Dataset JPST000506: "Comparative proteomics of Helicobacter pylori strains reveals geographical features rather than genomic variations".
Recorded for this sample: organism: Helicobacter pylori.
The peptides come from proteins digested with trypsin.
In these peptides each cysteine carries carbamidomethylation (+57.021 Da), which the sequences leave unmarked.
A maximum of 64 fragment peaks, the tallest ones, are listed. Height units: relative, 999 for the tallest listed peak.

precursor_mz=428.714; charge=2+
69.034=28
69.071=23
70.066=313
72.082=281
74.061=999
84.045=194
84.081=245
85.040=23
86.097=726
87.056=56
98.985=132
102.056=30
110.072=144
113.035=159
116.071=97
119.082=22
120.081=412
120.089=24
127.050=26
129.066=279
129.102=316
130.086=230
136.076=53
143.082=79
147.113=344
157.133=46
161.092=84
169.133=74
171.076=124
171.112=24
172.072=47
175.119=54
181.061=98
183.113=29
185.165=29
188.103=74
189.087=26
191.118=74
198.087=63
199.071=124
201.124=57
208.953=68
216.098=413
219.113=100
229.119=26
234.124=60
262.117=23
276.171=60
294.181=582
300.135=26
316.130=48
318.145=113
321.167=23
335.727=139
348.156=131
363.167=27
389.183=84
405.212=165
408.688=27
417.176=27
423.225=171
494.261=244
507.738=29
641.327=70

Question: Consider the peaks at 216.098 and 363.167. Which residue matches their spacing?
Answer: A difference of 147.069 is observed; it matches phenylalanine (F), residue mass 147.068.

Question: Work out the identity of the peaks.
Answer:
* 147.11 = y1 +K
* 294.18 = y2 +F
* 423.23 = y3 +E
* 494.26 = y4 +A
* 641.33 = y5 +F
* 321.17 = y5++
* 216.10 = b2 +TN
* 363.17 = b3 +F
* 129.10 = y1-H2O
* 130.09 = y1-NH3
* 276.17 = y2-H2O
* 405.21 = y3-H2O
* 198.09 = b2-H2O
* 199.07 = b2-NH3
* 417.18 = b4-NH3
* 74.06 = a1
* 188.10 = a2
* 191.12 = internal FA-CO
* 219.11 = internal FA
* 234.12 = internal NF-CO
* 262.12 = internal NF
* 348.16 = internal FAE
* 84.05 = E-H2O immonium
* 84.08 = K-NH3 immonium
* 87.06 = N immonium
* 102.06 = E immonium
* 120.08 = F immonium

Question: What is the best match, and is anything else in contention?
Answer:
#1 TNFAEFK (99%)

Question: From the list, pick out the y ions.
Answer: y1, y2, y3, y4 and y5.

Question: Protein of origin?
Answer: Putative outer membrane protein (NCTC13338_00366, A0A377IPS7, Helicobacter pylori), residues 1192 to 1198 (shared; other genes: 35).

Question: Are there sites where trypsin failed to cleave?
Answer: Count: 0.

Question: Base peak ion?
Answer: The ion at m/z 74.061 is a1, corresponding to the first residue (T), charge 1+, minus CO.